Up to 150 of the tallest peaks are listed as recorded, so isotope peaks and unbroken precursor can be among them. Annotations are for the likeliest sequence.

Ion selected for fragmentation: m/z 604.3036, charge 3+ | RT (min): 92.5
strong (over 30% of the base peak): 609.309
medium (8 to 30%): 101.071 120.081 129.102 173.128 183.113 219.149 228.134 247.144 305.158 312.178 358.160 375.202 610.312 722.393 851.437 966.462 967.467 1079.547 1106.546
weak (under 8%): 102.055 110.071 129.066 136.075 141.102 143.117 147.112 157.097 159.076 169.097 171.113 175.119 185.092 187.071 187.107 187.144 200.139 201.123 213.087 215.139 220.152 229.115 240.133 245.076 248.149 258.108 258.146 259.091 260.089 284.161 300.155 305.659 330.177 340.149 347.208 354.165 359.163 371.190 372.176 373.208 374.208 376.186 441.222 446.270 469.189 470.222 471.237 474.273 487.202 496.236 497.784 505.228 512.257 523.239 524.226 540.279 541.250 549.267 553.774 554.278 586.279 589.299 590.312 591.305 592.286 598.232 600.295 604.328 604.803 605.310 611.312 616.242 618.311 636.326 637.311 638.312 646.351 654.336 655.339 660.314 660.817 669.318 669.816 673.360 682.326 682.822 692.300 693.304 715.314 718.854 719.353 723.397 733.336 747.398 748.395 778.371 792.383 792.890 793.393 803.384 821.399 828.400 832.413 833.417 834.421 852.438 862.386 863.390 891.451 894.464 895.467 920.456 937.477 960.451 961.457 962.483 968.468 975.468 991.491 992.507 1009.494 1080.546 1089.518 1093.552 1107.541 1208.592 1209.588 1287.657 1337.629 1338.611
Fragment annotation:
mz,ion
175.12,y(1) +R
312.18,y(2) +H
441.22,y(3) +E
512.26,y(4) +A
609.31,y(5) +P
305.16,y(5) 2+
722.39,y(6) +I
851.44,y(7) +E
966.46,y(8) +D
1079.55,y(9) +L
540.28,y(9) 2+
1208.59,y(10) +E
1337.63,y(11) +E
669.32,y(11) 2+
718.85,y(12) 2+ +V
792.38,y(13) 2+ +F
129.07,b(2) +GA
228.13,b(3) +V
375.20,b(4) +F
474.27,b(5) +V
1089.52,b(10)
591.31,y(5)-H2O
592.29,y(5)-NH3
833.42,y(7)-H2O
660.31,y(11)-H2O 2+
101.07,a(2)
200.14,a(3)
347.21,a(4)
141.10,internal-PA-CO
143.12,internal-AV-CO
169.10,internal-PA
171.11,internal-AV
219.15,internal-VF-CO
245.08,internal-DE
247.14,internal-VF
259.09,internal-EE
340.15,internal-VEE-H2O
354.17,internal-EEL-H2O
358.16,internal-VEE
372.18,internal-EEL
376.19,internal-FVE
487.20,internal-EELD
505.23,internal-FVEE
102.06,imm(E)
110.07,imm(H)
120.08,imm(F)
220.15,internal-VF-CO isotope
248.15,internal-VF isotope
305.66,y(5) 2+ isotope
359.16,internal-VEE isotope
610.31,y(5) isotope
611.31,y(5) 2nd isotope
660.82,y(11)-H2O 2+ isotope
669.82,y(11) 2+ isotope
719.35,y(12) 2+ isotope
723.40,y(6) isotope
792.89,y(13) 2+ isotope
793.39,y(13) 2+ 2nd isotope
834.42,y(7)-H2O isotope
852.44,y(7) isotope
967.47,y(8) isotope
968.47,y(8) 2nd isotope
1080.55,y(9) isotope
1209.59,y(10) isotope
Potential peptides:
#1 GAVFVEELDEIPAEHR [0.99]
Molecular formula: C80H123N21O27
Calculated monoisotopic mass: 1809.8897 Da
Precursor error: -0.4 ppm
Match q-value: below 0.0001
Residues whose order the peaks leave open: G1-A2
Apparently also in the isolation window: QQFHIPSVLGEAPDFTDQQKK/4 at m/z 604.05, with y(1) 147.11, b(4) 541.25, y(5) 646.35, b(5) 654.34, y(6) 747.40, y(7) 894.46, y(8) 1009.49, y(9) 1106.55

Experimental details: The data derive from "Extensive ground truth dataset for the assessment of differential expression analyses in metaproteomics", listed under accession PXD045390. The protease here was trypsin. Instrument: Orbitrap Exploris 480, HCD.